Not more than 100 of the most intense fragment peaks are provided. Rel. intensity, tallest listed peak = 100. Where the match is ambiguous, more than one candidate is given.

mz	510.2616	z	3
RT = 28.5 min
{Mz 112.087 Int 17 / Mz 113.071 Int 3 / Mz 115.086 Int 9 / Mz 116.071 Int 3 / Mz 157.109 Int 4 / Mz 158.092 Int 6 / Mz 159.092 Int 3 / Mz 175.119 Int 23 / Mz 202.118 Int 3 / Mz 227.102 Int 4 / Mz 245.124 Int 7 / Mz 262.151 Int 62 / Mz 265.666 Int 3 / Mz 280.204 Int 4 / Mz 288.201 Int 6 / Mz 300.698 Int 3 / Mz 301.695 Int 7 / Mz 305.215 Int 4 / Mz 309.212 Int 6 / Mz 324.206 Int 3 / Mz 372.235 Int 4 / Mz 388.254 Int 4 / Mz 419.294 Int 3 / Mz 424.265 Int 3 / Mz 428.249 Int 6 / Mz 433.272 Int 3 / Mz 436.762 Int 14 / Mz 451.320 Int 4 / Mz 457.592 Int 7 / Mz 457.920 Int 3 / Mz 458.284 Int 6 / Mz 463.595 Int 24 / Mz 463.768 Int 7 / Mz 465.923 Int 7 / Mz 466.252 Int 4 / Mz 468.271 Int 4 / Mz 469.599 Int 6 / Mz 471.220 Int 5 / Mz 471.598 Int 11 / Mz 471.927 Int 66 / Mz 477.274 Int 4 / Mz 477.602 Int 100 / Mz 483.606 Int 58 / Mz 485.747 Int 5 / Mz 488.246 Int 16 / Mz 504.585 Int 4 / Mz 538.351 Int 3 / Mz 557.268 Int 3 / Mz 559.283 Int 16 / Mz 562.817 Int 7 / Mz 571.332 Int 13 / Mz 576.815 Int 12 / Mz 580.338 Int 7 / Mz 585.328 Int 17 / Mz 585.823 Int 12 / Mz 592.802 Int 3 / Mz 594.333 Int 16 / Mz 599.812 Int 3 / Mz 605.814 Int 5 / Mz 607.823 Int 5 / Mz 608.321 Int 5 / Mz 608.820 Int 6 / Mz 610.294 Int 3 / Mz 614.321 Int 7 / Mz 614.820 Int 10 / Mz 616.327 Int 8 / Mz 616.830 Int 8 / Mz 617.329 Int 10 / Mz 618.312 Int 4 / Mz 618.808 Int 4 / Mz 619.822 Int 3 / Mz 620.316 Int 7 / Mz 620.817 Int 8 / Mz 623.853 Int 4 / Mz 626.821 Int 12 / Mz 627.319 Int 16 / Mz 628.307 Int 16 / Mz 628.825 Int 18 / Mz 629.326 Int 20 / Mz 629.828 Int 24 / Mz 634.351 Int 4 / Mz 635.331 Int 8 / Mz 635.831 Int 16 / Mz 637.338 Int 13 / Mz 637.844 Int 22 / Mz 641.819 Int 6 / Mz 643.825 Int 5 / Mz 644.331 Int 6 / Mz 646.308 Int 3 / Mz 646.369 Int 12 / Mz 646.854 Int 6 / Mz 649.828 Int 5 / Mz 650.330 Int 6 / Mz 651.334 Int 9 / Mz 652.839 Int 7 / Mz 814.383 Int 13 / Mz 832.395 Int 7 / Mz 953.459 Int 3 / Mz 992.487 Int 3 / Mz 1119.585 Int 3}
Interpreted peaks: 175.119 y1; 262.151 y2; 488.246 y4; 559.283 y5; 309.212 b2 2+; 485.747 b4 2+; 157.109 y1-H2O; 158.092 y1-NH3; 245.124 y2-NH3; 471.220 y4-NH3; 628.307 y6-H3PO4; 814.383 y7-H3PO4; 300.698 b2-NH3 2+; 953.459 b4-NH3; 436.762 b4-H3PO4 2+; 585.328 b7-H3PO4 2+; 477.602 precursor-H3PO4 3+; 504.585 precursor-NH3 3+; 112.087 immonium R-NH3; 159.092 immonium W; 305.215 tag ion
ID: (+304.21)-RRWS(+79.97)APESR - 0.99
Share of listed intensity explained: 33% | Backbone bonds with an ion: 5 of 8 | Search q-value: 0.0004 | Residues the ladder does not order: R1-R2, W3-S4, P6-E7

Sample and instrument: The sample material stems from Homo sapiens. Digested with trypsin. Which instrument and fragmentation? Orbitrap Exploris 480 and HCD.